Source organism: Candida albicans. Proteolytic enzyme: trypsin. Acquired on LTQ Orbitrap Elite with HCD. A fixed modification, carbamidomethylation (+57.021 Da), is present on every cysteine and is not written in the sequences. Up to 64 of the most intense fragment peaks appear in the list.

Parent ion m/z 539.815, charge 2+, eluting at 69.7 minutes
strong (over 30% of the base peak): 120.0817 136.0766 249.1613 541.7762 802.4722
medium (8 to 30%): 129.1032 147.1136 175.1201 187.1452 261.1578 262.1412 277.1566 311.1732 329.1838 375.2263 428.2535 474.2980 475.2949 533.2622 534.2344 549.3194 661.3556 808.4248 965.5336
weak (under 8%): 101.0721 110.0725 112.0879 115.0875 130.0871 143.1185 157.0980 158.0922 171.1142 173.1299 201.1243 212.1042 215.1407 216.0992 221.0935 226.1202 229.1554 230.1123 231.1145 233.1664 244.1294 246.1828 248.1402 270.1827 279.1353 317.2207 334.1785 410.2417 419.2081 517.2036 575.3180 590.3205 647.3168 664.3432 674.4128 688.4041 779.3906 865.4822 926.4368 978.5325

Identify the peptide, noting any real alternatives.
LYGATVVLDK
P(correct): 0.99

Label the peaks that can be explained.
129.1032: y1-H2O, 130.0871: y1-NH3, 136.0766: imm. Y, 147.1136: y1, 244.1294: y2-H2O, 249.1613: a2, 262.1412: y2, 277.1566: b2, 329.1838: GATV internal, 334.1785: b3, 375.2263: y3, 474.2980: y4, 674.4128: y6, 802.4722: y8, 965.5336: y9
Looks chimeric with: VGLFADGTAVK, 2+, precursor 539.30. Ions: 157.0980: b2, 246.1828: y2, 270.1827: b3, 317.2207: y3, 590.3205: y6, 661.3556: y7, 808.4248: y8, 978.5325: y10